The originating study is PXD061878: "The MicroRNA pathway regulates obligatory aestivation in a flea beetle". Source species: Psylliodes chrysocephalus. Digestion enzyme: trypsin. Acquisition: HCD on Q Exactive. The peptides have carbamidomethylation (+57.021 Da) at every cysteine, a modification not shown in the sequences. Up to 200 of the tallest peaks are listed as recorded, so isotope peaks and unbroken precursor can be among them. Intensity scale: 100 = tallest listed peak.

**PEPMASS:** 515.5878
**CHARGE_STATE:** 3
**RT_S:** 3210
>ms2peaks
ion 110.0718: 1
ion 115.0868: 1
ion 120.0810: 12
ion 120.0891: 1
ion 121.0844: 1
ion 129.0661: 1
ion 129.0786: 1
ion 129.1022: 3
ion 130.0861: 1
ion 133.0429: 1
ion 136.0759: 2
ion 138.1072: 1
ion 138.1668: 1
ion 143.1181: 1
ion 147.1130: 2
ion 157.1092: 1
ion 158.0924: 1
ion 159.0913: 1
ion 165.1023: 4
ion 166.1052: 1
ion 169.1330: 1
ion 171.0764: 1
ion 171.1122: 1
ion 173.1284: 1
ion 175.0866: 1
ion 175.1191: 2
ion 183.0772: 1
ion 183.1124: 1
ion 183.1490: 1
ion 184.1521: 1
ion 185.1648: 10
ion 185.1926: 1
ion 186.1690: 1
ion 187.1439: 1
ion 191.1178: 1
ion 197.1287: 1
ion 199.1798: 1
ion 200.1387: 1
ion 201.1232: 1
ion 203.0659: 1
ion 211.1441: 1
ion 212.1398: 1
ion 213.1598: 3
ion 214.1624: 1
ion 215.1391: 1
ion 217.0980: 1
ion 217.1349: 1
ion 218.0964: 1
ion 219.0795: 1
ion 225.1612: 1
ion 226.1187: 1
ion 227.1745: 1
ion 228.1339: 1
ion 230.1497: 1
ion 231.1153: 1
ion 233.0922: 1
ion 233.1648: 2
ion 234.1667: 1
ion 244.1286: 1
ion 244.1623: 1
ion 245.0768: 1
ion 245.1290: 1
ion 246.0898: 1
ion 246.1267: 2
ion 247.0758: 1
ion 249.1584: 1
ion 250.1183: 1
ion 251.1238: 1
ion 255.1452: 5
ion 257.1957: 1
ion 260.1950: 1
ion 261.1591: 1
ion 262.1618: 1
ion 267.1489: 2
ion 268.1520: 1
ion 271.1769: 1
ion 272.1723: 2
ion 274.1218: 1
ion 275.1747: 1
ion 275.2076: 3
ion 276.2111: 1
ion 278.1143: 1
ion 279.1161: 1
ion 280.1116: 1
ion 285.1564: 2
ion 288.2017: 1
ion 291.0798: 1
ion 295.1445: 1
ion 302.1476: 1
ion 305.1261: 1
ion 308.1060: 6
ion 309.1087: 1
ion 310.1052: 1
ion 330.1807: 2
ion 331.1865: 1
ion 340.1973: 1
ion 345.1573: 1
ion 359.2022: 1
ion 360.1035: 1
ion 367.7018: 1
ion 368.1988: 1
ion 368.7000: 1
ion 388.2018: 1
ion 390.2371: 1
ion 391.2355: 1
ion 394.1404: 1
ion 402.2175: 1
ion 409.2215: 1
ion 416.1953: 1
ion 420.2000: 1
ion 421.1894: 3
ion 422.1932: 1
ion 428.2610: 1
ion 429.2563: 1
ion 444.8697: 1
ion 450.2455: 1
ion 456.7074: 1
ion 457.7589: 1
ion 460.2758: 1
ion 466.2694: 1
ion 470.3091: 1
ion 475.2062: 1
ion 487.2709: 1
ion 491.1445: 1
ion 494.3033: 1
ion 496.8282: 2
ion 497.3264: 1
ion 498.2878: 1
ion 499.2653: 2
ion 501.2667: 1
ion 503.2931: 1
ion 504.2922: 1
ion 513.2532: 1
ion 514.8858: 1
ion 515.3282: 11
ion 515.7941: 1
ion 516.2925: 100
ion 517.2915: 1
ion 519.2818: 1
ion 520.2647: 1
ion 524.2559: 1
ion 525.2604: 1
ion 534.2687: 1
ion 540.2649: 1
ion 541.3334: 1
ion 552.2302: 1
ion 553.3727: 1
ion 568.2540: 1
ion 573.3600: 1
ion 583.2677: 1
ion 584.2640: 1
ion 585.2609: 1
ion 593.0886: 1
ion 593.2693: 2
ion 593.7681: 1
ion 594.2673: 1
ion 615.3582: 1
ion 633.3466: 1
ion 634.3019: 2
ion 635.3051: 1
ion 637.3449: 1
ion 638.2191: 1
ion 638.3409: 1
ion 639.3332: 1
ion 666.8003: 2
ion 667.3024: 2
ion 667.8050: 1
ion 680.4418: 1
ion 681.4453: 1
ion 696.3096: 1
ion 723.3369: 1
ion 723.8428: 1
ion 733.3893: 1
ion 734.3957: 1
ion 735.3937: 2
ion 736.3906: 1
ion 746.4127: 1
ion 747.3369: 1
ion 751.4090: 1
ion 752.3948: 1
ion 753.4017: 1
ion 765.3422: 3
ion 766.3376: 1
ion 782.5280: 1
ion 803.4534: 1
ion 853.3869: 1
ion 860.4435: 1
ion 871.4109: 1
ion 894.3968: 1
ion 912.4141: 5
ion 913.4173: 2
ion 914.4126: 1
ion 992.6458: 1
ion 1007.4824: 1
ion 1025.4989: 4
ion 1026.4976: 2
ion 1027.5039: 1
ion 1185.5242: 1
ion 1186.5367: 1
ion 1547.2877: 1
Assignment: VIFCLFMDEDKK
Chance of being right: 0.99
Mods: only the fixed ones
Share of listed intensity explained: 28%
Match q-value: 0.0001
Taxon: Psylliodes chrysocephalus
Peaks accounted for: 147.1130 [y(1)]; 275.2076 [y(2)]; 138.1072 [y(2)²⁺]; 390.2371 [y(3)]; 519.2818 [y(4)]; 634.3019 [y(5)]; 765.3422 [y(6)]; 912.4141 [y(7)]; 456.7074 [y(7)²⁺]; 1025.4989 [y(8)]; 513.2532 [y(8)²⁺]; 1185.5242 [y(9)]; 593.2693 [y(9)²⁺]; 666.8003 [y(10)²⁺]; 444.8697 [y(10)³⁺]; 723.3369 [y(11)²⁺]; 213.1598 [b(2)]; 520.2647 [b(4)]; 633.3466 [b(5)]; 129.1022 [y(1)-H2O]; 130.0861 [y(1)-NH3]; 257.1957 [y(2)-H2O]; 501.2667 [y(4)-H2O]; 747.3369 [y(6)-H2O]; 894.3968 [y(7)-H2O]; 1007.4824 [y(8)-H2O]; 584.2640 [y(9)-H2O²⁺]; 185.1648 [a(2)]; 360.1035 [int. DED]; 394.1404 [int. FMD]; 421.1894 [int. IFC]; 491.1445 [int. MDED]; 552.2302 [int. CLFM]; 120.0810 [imm(F)]; 133.0429 [imm(C(cam))]; 121.0844 [imm(F) iso1]; 186.1690 [a(2) iso1]; 214.1624 [b(2) iso1]; 276.2111 [y(2) iso1]; 422.1932 [int. IFC iso1]; 593.7681 [y(9)²⁺ iso1]; 594.2673 [y(9)²⁺ iso2]; 635.3051 [y(5) iso1]; 667.3024 [y(10)²⁺ iso1]; 667.8050 [y(10)²⁺ iso2]; 723.8428 [y(11)²⁺ iso1]; 913.4173 [y(7) iso1]; 914.4126 [y(7) iso2]; 1026.4976 [y(8) iso1]; 1027.5039 [y(8) iso2]; 1186.5367 [y(9) iso1]